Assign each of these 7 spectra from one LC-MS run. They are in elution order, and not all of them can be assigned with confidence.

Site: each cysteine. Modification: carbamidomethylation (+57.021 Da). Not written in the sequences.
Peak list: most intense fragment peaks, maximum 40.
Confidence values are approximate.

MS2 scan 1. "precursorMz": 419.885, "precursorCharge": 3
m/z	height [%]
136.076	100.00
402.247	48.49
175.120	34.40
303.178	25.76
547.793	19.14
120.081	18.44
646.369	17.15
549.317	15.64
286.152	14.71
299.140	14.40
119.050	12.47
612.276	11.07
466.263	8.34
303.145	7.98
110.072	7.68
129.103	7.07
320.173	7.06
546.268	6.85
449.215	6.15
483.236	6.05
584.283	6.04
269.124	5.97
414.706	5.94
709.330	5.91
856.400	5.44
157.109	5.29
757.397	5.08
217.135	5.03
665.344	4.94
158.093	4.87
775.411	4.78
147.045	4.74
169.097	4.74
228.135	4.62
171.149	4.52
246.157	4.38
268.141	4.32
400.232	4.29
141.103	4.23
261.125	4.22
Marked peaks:
- y1, 175.120
- y2, 303.178
- y3, 402.247
- y4, 549.317
- y5, 646.369
- y6, 775.411
- y7²⁺, 466.263
- y8²⁺, 547.793
- b3, 483.236
- b4, 612.276
- b5, 709.330
- b6, 856.400
- y1-H2O, 157.109
- y1-NH3, 158.093
- y2-NH3, 286.152
- y6-H2O, 757.397
- a2, 299.140
- a4, 584.283
- int VQ, 228.135
- int YR, 320.173
- int YRE, 449.215
- int YREP, 546.268
- Imm-F, 120.081
- Imm-Y, 136.076
Ranked matches:
1. YYREPFVQR, probability 99%
Modified residues: none | Cleavages seen: 8 of 8 | Observed mass: 1256.633 Da

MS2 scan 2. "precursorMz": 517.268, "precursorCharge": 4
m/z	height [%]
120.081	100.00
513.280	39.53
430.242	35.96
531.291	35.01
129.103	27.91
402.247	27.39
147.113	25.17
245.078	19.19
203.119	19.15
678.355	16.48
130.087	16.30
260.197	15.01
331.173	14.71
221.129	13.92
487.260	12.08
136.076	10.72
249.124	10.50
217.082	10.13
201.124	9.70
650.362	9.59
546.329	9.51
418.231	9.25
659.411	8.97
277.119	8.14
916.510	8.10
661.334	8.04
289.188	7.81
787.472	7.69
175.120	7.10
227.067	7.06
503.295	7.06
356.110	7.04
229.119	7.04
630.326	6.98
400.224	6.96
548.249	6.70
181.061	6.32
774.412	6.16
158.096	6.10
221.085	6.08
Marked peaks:
- y1, 147.113
- y3, 289.188
- y4, 418.231
- y5, 546.329
- y6, 659.411
- y7, 787.472
- y8, 916.510
- y11²⁺, 630.326
- b3, 331.173
- b4, 430.242
- b5, 531.291
- b6, 678.355
- y1-H2O, 129.103
- y1-NH3, 130.087
- y2-NH3, 201.124
- y4-H2O, 400.224
- b5-H2O, 513.280
- b6-NH3, 661.334
- a4, 402.247
- a5, 503.295
- a6, 650.362
- int ED-CO, 217.082
- int TF-CO, 221.129
- int ED-H2O, 227.067
- int EV, 229.119
- int ED, 245.078
- int TF, 249.124
- int FE, 277.119
- Imm-F, 120.081
Ranked matches:
1. RSSVTFEDEVEQIKEAAK, probability 99%
Modified residues: none | Cleavages seen: 12 of 17 | Observed mass: 2065.043 Da

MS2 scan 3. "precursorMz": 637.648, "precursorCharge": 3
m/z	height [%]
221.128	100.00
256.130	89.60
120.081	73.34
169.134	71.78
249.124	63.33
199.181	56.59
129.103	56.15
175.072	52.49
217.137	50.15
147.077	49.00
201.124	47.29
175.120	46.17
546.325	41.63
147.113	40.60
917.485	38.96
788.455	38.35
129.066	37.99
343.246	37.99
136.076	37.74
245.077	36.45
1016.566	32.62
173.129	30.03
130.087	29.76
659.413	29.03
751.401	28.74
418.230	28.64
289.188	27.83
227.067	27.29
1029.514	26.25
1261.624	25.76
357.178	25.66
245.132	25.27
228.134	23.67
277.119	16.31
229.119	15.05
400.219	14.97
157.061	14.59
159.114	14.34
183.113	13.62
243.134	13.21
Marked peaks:
- y1, 147.113
- y3, 289.188
- y4, 418.230
- y5, 546.325
- y6, 659.413
- y7, 788.455
- y9, 1016.566
- b2, 175.072
- y1-H2O, 129.103
- y1-NH3, 130.087
- y2-NH3, 201.124
- y4-H2O, 400.219
- b2-H2O, 157.061
- b3-H2O, 256.130
- b4-H2O, 357.178
- a2, 147.077
- int TF-CO, 221.128
- int ED-H2O, 227.067
- int EV, 229.119
- int Q[Deamidated]I, 243.134
- int ED, 245.077
- int TF, 249.124
- int FE, 277.119
- Imm-F, 120.081
Ranked matches:
1. SSVTFEDEVEQ[Deamidated]IKEAAK, probability 99%
Modified residues: deamidation on Q11 | Cleavages seen: 8 of 16 | Observed mass: 1909.922 Da

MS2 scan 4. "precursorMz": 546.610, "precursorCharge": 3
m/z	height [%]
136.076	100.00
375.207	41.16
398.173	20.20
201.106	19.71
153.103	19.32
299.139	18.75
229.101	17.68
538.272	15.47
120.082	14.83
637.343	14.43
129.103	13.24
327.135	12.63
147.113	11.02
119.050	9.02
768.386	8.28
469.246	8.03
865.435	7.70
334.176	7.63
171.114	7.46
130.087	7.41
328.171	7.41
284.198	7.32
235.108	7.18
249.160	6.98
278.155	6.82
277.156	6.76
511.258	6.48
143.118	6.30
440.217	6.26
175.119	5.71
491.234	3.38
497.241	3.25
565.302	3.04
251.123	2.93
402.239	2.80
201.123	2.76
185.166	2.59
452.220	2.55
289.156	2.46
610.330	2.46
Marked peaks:
- y1, 147.113
- y2, 278.155
- y3, 375.207
- y4, 538.272
- y5, 637.343
- y6, 768.386
- y7, 865.435
- b2, 327.135
- b3, 398.173
- b4, 497.241
- b5, 610.330
- y1-H2O, 129.103
- y1-NH3, 130.087
- a2, 299.139
- a4, 469.246
- int AV-CO, 143.118
- int AV, 171.114
- int PM-CO, 201.106
- int PM, 229.101
- int YA, 235.108
- int LY-CO, 249.160
- int LY, 277.156
- int AVL, 284.198
- int PMV, 328.171
- int YAV, 334.176
- int YPMV, 491.234
- Imm-Y, 136.076
Ranked matches:
1. YYAVLYPMVYPMK, probability 99%
Modified residues: none | Cleavages seen: 11 of 12 | Observed mass: 1636.808 Da

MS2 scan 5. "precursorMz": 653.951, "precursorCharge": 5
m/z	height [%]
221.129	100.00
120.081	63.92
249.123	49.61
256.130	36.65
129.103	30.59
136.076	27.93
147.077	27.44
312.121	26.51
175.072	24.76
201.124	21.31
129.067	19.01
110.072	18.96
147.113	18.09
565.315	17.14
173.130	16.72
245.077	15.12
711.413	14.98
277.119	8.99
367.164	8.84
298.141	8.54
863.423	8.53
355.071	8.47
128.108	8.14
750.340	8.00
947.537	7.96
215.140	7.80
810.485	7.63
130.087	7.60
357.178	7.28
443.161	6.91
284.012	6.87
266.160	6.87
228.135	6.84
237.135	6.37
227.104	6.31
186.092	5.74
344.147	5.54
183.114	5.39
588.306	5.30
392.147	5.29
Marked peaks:
- y1, 147.113
- y6, 711.413
- y7, 810.485
- y8, 947.537
- b2, 175.072
- y1-H2O, 129.103
- y1-NH3, 130.087
- y2-H2O, 266.160
- y5-H2O, 565.315
- b3-H2O, 256.130
- b4-H2O, 357.178
- a2, 147.077
- int DEV, 344.147
- int FED, 392.147
- Imm-H, 110.072
- Imm-F, 120.081
Ranked matches:
1. SSVTFEDEVEQIKEAAKNSILHVKAEVHK, probability 60%
Observed mass: 3264.719 Da

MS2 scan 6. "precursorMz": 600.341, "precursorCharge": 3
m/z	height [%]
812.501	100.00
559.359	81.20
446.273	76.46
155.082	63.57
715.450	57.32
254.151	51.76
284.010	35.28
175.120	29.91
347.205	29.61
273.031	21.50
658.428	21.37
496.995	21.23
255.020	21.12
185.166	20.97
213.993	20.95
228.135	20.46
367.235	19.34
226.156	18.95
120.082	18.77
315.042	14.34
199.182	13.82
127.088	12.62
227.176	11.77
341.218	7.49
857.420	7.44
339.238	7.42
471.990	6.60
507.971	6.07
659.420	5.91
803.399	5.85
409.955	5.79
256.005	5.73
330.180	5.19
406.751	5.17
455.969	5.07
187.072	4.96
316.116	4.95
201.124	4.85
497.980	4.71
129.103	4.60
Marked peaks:
- y1, 175.120
- y3, 347.205
- y4, 446.273
- y5, 559.359
- y6, 658.428
- y7, 715.450
- y8, 812.501
- y8²⁺, 406.751
- b2, 228.135
- b3, 341.218
- b7, 803.399
- y3-NH3, 330.180
- int PG-CO, 127.088
- int PG, 155.082
- int GE, 187.072
- int VT, 201.124
- int PGV, 254.151
- int GEE, 316.116
- int LPGV, 367.235
- Imm-F, 120.082
Ranked matches:
1. INLFGEEALPGVLVTAR, probability 99%
Modified residues: none | Cleavages seen: 10 of 16 | Observed mass: 1798.001 Da

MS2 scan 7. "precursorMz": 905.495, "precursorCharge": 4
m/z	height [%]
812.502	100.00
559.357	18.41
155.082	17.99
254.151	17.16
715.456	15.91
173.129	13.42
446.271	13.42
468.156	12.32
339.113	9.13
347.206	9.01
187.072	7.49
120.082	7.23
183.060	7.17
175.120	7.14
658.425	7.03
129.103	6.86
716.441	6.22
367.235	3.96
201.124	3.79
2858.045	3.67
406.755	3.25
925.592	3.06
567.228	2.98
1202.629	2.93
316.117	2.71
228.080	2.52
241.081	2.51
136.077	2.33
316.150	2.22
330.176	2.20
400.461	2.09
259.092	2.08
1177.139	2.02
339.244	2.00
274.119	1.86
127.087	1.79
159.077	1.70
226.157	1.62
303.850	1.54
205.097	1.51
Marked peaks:
- y1, 175.120
- y3, 347.206
- y4, 446.271
- y5, 559.357
- y6, 658.425
- y7, 715.456
- y8, 812.502
- y8²⁺, 406.755
- y9, 925.592
- b2, 201.124
- b3, 316.150
- y3-NH3, 330.176
- a2, 173.129
- int PG-CO, 127.087
- int PG, 155.082
- int AS, 159.077
- int GE, 187.072
- int FG, 205.097
- int EE-H2O, 241.081
- int PGV, 254.151
- int EE, 259.092
- int GEE, 316.117
- int LPGV, 367.235
- Imm-F, 120.082
- Imm-Y, 136.077
Ranked matches:
1. SLDSYAASLAKAIEAEAKINLFGEEALPGVLVTAR as its M+1 isotope, probability 90%
Modified residues: none | Cleavages seen: 10 of 34 | Observed mass: 3617.951 Da (M+1 peak)

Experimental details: Origin (species): Homo sapiens. Enzyme used for proteolysis: trypsin. MS/MS fragmentation: HCD.